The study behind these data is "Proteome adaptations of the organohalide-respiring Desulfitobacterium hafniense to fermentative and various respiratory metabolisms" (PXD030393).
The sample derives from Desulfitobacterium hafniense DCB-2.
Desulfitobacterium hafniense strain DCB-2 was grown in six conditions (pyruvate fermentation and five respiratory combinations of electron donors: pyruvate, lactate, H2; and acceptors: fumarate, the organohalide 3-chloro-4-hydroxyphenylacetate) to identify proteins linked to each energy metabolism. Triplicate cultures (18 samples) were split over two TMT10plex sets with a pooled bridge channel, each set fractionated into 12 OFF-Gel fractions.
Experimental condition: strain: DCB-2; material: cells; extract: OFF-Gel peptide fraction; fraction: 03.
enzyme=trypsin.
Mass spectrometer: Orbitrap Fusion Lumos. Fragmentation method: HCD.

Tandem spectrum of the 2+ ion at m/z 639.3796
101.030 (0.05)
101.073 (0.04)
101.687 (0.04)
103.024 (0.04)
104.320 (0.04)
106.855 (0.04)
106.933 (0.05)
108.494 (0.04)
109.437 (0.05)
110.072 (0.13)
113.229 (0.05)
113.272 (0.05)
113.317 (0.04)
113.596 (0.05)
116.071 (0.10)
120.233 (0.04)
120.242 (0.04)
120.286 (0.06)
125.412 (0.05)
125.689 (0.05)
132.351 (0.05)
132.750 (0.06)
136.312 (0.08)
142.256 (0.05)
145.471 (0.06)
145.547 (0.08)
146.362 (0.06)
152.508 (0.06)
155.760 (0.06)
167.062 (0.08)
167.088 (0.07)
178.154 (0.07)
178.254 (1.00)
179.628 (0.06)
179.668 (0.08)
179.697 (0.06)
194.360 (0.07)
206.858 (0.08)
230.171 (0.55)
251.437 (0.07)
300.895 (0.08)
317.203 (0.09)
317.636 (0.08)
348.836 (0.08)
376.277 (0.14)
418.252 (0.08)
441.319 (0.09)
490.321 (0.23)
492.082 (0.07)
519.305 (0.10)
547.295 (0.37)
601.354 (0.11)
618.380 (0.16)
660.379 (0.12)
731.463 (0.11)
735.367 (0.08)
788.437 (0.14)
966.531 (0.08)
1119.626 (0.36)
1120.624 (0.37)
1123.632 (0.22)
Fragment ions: 230.171 is intact tag, 317.203 is b1+, 376.277 is y1+, 418.252 is b2+, 490.321 is y3+, 519.305 is a3+, 547.295 is b3+, 601.354 is y4-NH3+, 618.380 is y4+, 660.379 is b4+, 731.463 is y5+, 788.437 is b5+
ID: (tmt)-STEIQGGK(tmt)
Posterior probability: 99%
Modifications: a TMT 6/10/11-plex tag on the N-terminus and a TMT 6/10/11-plex tag on K8
Molecular formula: C49[13C]8H98N12[15N]2O18
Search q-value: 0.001
Protein match: DNA gyrase subunit A (gyrA, B8FXX1)
Species: Desulfitobacterium hafniense
Precursor neutral mass: 1276.745 Da